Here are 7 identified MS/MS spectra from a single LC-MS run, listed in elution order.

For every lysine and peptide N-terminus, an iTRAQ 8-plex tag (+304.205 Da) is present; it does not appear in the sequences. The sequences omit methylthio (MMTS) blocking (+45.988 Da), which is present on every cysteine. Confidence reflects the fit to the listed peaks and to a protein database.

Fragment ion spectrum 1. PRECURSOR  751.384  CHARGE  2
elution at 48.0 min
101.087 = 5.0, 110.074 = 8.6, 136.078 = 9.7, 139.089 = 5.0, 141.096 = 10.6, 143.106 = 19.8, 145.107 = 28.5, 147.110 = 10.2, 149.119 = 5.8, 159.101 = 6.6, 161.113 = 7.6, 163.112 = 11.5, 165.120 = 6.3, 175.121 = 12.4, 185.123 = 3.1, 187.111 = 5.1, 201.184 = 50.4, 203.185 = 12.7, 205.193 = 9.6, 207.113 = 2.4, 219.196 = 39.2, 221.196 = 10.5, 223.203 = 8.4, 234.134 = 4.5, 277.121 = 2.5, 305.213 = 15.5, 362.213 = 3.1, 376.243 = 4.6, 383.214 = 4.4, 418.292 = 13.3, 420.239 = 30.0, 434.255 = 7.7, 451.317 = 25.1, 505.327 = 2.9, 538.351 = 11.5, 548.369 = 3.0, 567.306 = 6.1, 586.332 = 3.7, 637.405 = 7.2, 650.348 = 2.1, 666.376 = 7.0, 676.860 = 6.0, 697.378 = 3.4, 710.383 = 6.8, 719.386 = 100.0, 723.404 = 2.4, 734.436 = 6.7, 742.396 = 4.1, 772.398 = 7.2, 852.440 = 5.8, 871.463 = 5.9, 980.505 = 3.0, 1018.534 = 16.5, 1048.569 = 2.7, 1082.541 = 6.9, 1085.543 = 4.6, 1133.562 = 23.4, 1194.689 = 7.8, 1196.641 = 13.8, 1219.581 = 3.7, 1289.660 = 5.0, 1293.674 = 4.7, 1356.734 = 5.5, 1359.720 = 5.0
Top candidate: DFVGEQM(+15.99)SLR (90%)
Matched intensity: 32% | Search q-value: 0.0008
Fragment assignments: y_1+ 175.121, y_9+ 1082.541, b_1+ 420.239, b_2+ 567.306, b_3+ 666.376, b_4+ 723.404, b_5+ 852.440, b_6+ 980.505, y_5-CH4SO+ 586.332, y_7-CH4SO+ 772.398, y_8-CH4SO+ 871.463, y_9-CH4SO+ 1018.534, p-CH4SO++ 719.386, cleaved tag 305.213

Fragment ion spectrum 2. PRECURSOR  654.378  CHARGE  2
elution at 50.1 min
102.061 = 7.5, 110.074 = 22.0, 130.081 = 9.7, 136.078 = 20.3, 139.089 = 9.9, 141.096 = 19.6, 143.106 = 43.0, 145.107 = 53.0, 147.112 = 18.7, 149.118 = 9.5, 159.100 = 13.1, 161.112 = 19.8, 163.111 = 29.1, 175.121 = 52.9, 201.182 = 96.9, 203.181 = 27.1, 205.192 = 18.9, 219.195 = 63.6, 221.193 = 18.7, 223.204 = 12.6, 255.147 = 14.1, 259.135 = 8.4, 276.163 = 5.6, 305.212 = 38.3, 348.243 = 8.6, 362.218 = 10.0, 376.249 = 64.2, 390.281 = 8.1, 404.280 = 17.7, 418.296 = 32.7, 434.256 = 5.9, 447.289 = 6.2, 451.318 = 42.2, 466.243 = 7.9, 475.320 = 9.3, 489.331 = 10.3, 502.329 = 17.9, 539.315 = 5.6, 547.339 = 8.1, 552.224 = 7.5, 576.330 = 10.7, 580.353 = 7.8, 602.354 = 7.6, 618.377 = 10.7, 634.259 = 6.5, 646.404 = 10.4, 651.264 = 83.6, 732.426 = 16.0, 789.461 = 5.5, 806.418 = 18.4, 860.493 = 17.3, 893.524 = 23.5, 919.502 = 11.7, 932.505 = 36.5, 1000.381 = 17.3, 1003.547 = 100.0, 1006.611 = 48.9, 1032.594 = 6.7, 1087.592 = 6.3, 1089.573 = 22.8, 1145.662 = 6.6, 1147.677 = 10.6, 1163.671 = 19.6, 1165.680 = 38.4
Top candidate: AAETELLTR (99%)
Matched intensity: 20% | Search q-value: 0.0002
Fragment assignments: y_1+ 175.121, y_2+ 276.163, y_4+ 502.329, y_6+ 732.426, y_8+ 932.505, b_1+ 376.249, b_2+ 447.289, b_3+ 576.330, b_5+ 806.418, b_6+ 919.502, b_7+ 1032.594, y_2-NH3+ 259.135, cleaved tag 305.212

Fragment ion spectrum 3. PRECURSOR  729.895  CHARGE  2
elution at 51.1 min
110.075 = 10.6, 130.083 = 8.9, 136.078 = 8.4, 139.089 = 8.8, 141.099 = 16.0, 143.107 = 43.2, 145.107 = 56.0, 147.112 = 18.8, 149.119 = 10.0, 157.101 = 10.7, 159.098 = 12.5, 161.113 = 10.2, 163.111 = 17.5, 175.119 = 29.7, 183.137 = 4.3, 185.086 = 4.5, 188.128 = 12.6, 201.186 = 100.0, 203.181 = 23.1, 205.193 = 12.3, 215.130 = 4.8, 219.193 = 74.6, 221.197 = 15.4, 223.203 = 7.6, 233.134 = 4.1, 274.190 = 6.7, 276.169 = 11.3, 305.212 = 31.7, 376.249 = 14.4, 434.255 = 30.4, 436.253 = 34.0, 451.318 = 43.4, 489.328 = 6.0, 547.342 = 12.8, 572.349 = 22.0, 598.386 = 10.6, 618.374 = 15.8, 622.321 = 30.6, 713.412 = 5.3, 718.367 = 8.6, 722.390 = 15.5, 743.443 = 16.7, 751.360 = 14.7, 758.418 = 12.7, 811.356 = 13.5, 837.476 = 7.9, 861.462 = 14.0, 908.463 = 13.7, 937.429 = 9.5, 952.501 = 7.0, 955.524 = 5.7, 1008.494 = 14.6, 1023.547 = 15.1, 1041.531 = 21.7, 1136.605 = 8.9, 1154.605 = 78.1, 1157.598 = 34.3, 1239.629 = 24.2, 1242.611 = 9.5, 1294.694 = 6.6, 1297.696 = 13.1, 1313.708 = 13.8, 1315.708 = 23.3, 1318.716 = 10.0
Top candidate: MADEWAK (90%)
Matched intensity: 17% | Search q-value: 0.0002
Fragment assignments: y_1+ 451.318, y_4+ 837.476, y_5+ 952.501, y_6+ 1023.547, b_1+ 436.253, b_3+ 622.321, b_4+ 751.360, b_5+ 937.429, b_6+ 1008.494, cleaved tag 305.212

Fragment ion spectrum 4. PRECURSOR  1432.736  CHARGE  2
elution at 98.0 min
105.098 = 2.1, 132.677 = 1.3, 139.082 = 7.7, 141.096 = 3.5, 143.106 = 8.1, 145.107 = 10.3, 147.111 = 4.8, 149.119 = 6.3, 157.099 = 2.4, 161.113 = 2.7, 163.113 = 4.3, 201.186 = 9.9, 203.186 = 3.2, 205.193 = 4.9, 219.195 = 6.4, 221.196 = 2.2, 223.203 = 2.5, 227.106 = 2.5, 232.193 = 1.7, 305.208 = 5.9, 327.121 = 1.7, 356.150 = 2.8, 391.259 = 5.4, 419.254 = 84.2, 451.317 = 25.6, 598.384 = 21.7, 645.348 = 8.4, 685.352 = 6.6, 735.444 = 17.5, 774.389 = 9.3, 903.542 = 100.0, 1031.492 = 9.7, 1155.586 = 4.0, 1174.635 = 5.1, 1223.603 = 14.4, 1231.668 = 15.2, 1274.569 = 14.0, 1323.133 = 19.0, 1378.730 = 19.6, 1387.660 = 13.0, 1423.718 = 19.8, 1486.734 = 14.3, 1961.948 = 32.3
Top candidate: NPEEEQGGEIVFGGVDPAHFK (99%)
Matched intensity: 77% | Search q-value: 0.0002 | From protein: Putative phytepsin (Lalb_Chr18g0056551, A0A6A4P4W8) | Location: 235-255
Fragment assignments: y_1+ 451.317, y_2+ 598.384, y_3+ 735.444, y_5+ 903.542, y_8+ 1174.635, y_9+ 1231.668, y_10+ 1378.730, y_20++ 1223.603, b_1+ 419.254, b_3+ 645.348, b_4+ 774.389, b_6+ 1031.492, b_9+ 1274.569, b_10+ 1387.660, b_11+ 1486.734, b_16+ 1961.948, a_1+ 391.259, p-H2O++ 1423.718

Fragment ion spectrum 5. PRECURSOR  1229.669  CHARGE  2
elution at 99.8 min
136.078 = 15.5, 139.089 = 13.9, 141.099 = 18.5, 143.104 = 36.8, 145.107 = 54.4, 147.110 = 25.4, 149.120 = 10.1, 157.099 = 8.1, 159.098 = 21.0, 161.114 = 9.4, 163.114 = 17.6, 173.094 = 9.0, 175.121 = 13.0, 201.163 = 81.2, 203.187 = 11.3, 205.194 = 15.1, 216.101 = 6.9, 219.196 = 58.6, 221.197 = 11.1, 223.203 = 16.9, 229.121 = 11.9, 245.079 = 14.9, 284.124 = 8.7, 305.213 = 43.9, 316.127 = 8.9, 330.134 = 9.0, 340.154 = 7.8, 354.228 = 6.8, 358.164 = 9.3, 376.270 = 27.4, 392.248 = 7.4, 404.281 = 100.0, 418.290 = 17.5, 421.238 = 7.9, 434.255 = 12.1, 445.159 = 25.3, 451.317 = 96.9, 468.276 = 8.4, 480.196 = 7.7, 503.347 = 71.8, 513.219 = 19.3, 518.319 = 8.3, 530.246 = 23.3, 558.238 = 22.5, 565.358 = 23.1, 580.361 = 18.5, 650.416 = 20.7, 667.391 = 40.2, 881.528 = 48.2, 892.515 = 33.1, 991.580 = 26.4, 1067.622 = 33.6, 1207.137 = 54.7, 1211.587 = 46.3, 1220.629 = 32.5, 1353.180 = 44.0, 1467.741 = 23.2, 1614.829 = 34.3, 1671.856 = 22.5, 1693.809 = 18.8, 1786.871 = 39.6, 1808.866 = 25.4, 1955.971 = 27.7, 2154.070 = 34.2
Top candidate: VVFGGQVTDEEVESLNK (90%)
Matched intensity: 28% | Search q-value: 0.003
Fragment assignments: y_1+ 451.317, y_2+ 565.358, y_10+ 1467.741, y_15+ 1955.971, b_1+ 404.281, b_2+ 503.347, b_3+ 650.416, b_6+ 892.515, b_7+ 991.580, cleaved tag 305.213

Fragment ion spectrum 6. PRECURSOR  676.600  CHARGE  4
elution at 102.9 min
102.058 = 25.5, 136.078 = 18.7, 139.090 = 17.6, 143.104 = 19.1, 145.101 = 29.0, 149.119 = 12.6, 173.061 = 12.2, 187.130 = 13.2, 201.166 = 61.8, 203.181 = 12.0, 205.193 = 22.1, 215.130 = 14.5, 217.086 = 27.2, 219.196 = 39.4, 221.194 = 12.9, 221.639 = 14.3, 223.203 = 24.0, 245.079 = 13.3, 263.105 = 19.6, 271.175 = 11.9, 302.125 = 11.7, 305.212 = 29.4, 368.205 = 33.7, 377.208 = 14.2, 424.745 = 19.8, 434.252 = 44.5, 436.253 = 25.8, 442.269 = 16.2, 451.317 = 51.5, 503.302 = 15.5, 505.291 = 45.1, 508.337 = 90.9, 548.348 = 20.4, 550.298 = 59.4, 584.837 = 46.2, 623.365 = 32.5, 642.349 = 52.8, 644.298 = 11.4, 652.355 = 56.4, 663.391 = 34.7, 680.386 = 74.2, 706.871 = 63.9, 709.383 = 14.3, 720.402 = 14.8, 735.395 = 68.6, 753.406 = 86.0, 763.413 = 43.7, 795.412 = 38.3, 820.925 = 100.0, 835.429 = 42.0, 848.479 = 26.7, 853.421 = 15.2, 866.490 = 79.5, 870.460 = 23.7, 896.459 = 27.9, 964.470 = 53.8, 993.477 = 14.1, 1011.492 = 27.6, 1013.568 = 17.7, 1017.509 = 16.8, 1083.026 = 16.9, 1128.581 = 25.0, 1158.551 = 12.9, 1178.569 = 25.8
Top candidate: MNLGDEVDLEDYVSRPDK (99%)
Matched intensity: 32% | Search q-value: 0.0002
Fragment assignments: y_1+ 451.317, y_6++ 503.302, y_7++ 584.837, y_8++ 642.349, y_9++ 706.871, y_10++ 763.413, y_11++ 820.925, y_12++ 870.460, b_1+ 436.253, b_2+ 550.298, b_4+ 720.402, b_5+ 835.429, b_6+ 964.470, b_8+ 1178.569, Imm-Y 136.078, cleaved tag 305.212
Likely interfering peptide: EAFTLFDTDGDGK/3 at m/z 675.35, with b_2+ 505.291, y_2+ 508.337, y_3+ 623.365, y_4+ 680.386, b_4+ 753.406, y_5+ 795.412, b_5+ 866.490, y_6+ 896.459, y_7+ 1011.492, b_6+ 1013.568

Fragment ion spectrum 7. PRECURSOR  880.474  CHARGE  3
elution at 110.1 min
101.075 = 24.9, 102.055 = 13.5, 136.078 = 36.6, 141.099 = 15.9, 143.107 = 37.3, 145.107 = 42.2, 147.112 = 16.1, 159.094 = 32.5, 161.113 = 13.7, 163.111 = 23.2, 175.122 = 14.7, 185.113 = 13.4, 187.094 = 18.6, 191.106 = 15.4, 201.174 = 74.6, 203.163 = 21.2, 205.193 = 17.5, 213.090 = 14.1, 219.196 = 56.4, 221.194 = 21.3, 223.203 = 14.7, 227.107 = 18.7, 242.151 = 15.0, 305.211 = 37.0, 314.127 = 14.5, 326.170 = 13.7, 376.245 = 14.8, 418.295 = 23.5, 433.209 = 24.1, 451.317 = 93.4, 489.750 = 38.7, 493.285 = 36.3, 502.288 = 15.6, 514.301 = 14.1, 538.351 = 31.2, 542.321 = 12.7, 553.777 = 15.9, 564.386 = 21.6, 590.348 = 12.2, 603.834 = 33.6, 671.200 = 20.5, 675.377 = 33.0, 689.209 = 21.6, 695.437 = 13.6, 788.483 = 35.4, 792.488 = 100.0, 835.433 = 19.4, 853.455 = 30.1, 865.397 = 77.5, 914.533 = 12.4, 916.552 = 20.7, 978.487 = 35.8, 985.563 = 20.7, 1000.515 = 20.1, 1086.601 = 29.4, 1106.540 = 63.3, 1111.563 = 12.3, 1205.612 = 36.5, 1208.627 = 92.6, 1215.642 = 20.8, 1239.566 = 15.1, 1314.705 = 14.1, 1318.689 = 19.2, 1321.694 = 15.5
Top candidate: GMDGEALQVILPSEEEVSK (99%)
Matched intensity: 29% | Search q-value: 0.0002 | From protein: Alpha-glucosidase (LLUT_LOCUS32685, A0AAV1YCJ4) | Location: 759-777
Fragment assignments: y_1+ 451.317, y_2+ 538.351, y_7+ 1111.563, y_8+ 1208.627, y_9+ 1321.694, b_6+ 865.397, b_7+ 978.487, b_8+ 1106.540, b_9+ 1205.612, b_10+ 1318.689, Imm-E 102.055, cleaved tag 305.211

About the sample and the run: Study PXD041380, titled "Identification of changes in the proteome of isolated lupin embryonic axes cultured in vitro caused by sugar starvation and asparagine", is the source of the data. Species in the dataset: Lupinus albus and Lupinus mutabilis. The study asks how sugar starvation and asparagine feeding change the proteome of lupin embryonic axes, with a focus on lipid breakdown, peroxisomes and autophagy. Embryonic axes of white lupin and Andean lupin were isolated from imbibed seeds and cultured for 96 h in the dark on Heller medium with or without 60 mM sucrose, each with or without 35 mM asparagine. Proteins were compared by multiplexed iTRAQ labelling in three independent experiments. Experimental condition: material: embryonic axes; time: 96 h in vitro culture; medium: Heller medium. The enzyme used for digestion was trypsin. Instrument used: Q Exactive.